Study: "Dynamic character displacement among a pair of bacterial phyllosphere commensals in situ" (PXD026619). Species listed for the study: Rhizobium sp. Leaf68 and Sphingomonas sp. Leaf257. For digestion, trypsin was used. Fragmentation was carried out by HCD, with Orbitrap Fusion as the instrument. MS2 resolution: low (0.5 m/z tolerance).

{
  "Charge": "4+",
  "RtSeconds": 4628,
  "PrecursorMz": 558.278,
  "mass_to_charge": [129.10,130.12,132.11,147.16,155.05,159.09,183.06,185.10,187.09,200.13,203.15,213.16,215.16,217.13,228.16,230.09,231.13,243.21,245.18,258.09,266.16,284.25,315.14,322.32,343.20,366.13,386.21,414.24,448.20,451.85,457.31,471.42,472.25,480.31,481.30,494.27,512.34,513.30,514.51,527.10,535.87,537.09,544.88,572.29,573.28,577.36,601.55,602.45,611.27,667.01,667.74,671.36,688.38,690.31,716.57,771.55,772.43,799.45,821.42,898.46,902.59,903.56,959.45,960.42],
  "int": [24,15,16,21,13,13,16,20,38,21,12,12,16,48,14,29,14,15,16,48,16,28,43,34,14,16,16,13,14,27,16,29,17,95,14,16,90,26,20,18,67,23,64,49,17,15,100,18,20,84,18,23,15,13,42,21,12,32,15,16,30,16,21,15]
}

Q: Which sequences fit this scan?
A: AWAQDVQVMIEGPGHVPMHK (99%)

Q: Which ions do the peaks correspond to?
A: 147.16 (y1), 159.09 (imm. W), 230.09 (a2), 258.09 (b2), 284.25 (y2), 451.85 (y8++), 457.31 (b4), 480.31 (y9++), 494.27 (y4-H2O), 512.34 (y4), 513.30 (y4 13C), 544.88 (y10++), 572.29 (b5), 573.28 (b5 13C), 601.55 (y11++), 611.27 (y5), 667.01 (y12++), 671.36 (b6), 716.57 (y13++), 799.45 (b7), 898.46 (b8), 902.59 (y8), 903.56 (y8 13C), 959.45 (y9), 960.42 (y9 13C)

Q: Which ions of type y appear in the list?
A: y1, y2, y4, y5, y8, y9, y10, y11, y12 and y13.

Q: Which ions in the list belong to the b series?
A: b2, b4, b5, b6, b7 and b8.

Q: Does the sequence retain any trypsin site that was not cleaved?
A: Missed sites: 0.

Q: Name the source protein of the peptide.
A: Phosphomethylpyrimidine synthase (thiC, A0ABU5LMT7, Sphingomonas sanguinis), residues 398 to 417.